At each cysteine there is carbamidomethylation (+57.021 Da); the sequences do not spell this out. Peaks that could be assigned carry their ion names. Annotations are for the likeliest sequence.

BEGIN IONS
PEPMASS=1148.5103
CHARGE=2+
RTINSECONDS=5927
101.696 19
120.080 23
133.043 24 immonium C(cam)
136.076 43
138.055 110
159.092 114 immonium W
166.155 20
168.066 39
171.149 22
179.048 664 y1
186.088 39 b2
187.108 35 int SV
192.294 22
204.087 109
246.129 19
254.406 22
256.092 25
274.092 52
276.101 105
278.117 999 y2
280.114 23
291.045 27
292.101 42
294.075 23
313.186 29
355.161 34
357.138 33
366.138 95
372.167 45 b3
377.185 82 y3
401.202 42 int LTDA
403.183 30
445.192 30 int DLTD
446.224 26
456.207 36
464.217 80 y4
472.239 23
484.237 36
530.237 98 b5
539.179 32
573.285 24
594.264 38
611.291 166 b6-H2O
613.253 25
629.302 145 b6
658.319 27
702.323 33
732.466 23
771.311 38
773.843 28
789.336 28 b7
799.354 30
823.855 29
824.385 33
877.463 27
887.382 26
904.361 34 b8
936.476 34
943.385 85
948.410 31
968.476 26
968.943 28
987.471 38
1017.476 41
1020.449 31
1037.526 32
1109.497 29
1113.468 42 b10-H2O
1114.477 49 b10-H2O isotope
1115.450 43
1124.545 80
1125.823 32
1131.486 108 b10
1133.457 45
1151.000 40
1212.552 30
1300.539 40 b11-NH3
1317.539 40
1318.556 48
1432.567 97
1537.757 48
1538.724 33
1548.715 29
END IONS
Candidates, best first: {"GQWGTVCDNLWDLTDASVVC": "99%"}
Mods: only the fixed ones | Chemical formula: C98H146N26O34S2 | Theoretical neutral mass: 2294.9936 Da | Error: +5.4 ppm | Share of listed intensity explained: 54% | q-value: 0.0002 | Source protein: Galectin-3-binding protein (LGALS3BP, Q08380) | Location: 43-62 | Order not fixed by the main ion series: G1-Q2, G4-T5, N9-L10, W11-A16

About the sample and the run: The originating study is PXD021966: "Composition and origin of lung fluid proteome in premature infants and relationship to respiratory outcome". The analysed material came from Homo sapiens. Sample details: material: tracheal aspirate; clinical group: intubated premature infant with lung injury. Proteolytic enzyme: trypsin. Acquisition details: instrument Q Exactive, fragmentation HCD.